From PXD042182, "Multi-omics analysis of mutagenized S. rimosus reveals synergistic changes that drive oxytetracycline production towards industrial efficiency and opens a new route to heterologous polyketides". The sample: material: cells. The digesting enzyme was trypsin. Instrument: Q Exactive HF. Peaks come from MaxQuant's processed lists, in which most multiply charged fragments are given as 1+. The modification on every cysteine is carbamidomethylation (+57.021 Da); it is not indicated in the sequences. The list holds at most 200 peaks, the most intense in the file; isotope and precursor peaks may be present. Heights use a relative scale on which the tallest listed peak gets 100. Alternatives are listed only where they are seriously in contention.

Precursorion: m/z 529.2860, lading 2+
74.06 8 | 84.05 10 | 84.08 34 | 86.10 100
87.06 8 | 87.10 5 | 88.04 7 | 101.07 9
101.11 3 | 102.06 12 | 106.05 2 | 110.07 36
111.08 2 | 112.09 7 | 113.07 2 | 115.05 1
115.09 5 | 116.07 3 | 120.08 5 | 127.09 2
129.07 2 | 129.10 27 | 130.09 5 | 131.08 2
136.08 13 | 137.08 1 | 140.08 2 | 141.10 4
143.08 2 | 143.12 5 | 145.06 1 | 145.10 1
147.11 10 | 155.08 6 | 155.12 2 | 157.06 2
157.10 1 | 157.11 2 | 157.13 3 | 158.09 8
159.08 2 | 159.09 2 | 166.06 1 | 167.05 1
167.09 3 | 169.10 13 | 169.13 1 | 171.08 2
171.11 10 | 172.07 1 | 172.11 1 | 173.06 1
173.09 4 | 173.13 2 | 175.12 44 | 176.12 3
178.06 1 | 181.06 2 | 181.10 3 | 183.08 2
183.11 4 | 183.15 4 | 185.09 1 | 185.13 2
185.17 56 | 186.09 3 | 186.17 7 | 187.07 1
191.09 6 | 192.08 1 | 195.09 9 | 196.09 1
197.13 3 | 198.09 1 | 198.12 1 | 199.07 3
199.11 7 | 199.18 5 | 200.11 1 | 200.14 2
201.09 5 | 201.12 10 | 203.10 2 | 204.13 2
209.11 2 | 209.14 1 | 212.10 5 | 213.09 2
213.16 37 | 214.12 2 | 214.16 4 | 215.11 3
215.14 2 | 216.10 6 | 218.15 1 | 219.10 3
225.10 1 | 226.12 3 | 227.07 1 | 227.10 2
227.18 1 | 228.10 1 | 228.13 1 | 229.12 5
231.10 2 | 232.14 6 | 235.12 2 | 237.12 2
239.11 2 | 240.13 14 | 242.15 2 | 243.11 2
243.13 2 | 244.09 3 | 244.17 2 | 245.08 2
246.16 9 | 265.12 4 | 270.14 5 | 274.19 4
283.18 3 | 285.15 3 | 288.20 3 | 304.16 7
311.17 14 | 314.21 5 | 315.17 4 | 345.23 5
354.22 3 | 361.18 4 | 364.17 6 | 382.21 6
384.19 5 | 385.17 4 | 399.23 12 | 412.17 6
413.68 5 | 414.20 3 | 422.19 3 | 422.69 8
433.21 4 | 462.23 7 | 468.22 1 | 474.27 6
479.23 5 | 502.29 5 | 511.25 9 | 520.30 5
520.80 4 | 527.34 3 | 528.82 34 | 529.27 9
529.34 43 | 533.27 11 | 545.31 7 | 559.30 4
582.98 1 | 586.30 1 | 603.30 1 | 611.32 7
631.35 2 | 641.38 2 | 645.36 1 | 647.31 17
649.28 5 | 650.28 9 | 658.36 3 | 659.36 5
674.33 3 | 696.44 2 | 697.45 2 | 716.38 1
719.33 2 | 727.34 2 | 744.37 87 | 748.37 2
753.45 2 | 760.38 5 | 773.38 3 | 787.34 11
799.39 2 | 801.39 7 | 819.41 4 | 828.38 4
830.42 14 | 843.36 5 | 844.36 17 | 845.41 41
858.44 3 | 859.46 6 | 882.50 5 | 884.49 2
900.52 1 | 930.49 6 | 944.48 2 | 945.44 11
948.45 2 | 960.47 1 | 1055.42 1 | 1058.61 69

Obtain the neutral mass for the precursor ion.
1056.557 Da, where the mass equals 2 times (m/z − 1.00728).

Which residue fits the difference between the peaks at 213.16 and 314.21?
The match is threonine (T): gap 101.05, residue mass 101.05.

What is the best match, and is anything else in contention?
LVTPNASEAR (prob. 99%)

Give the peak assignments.
74.06  imm T
84.05  imm E-H2O
86.10  imm L/I
87.06  imm N
87.10  imm L/I M+1
102.06  imm E
112.09  imm R-NH3
157.11  y1-H2O
158.09  y1-NH3
175.12  y1
176.12  y1 M+1
185.17  a2
186.17  a2 M+1
213.16  b2
214.16  b2 M+1
246.16  y2
314.21  b3
364.17  y7-NH3 2+
384.19  int TPNA
462.23  y4
533.27  y5
647.31  y6
727.34  y7-NH3
744.37  y7
828.38  y8-NH3
845.41  y8
944.48  y9

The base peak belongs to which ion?
Peak at m/z 86.10, assigned imm L/I: the immonium ion of leucine or isoleucine.